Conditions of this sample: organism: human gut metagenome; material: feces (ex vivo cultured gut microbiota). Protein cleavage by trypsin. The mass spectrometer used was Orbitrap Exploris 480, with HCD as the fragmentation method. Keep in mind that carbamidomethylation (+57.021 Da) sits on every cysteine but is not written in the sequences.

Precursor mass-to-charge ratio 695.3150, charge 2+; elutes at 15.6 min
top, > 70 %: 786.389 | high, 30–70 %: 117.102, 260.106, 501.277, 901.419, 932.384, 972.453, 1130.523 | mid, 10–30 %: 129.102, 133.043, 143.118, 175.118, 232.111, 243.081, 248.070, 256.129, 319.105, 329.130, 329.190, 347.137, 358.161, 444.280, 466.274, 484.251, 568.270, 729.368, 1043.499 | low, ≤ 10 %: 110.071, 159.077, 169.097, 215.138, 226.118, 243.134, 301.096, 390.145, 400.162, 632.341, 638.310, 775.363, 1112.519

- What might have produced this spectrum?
  VCSAADGPMPQTR
Certainty: 0.99
Alternatives: none in contention

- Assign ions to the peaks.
  175.118 y1 +R
501.277 y4 +PQT
729.368 y6 +PM
786.389 y7 +G
901.419 y8 +D
972.453 y9 +A
1043.499 y10 +A
1130.523 y11 +S
260.106 b2 +VC
347.137 b3 +S
484.251 y4-NH3
1112.519 y11-H2O
329.130 b3-H2O
400.162 b4-H2O
232.111 a2
159.077 SA internal
226.118 PQ internal
248.070 CS internal
301.096 CSA-H2O internal
319.105 CSA internal
390.145 CSAA internal
133.043 imm(C(cam))

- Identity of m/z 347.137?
  The signal at m/z 347.137 is annotated b3: the first 3 residues (VCS), charge 1+.